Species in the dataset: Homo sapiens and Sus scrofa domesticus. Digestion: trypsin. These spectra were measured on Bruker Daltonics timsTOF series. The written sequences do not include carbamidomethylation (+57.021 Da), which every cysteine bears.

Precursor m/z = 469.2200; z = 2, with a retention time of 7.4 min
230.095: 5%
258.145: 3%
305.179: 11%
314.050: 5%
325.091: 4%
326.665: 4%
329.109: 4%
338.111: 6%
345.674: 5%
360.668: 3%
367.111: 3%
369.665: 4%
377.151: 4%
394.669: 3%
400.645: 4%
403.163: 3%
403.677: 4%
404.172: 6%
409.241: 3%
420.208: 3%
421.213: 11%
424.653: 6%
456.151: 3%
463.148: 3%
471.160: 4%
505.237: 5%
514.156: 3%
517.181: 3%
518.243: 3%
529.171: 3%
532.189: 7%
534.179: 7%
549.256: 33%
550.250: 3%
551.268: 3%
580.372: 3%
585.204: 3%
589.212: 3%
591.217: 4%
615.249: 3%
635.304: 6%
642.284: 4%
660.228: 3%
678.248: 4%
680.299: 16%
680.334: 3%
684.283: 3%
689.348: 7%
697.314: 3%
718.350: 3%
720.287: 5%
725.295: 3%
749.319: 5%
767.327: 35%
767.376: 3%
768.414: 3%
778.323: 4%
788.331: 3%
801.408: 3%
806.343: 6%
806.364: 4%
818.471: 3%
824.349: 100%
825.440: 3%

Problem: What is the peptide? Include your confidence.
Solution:
* IGSMEDSAK (99%)

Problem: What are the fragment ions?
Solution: b3 at 258.145; y3 at 305.179; y8-H2O++ at 403.677; y4 at 420.208; int SMED at 463.148; y5 at 549.256; b6-H2O at 615.249; y6 at 680.299; b7 at 720.287; y7-H2O at 749.319; y7 at 767.327; y8-H2O at 806.343; y8 at 824.349

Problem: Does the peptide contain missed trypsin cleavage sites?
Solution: Count: 0.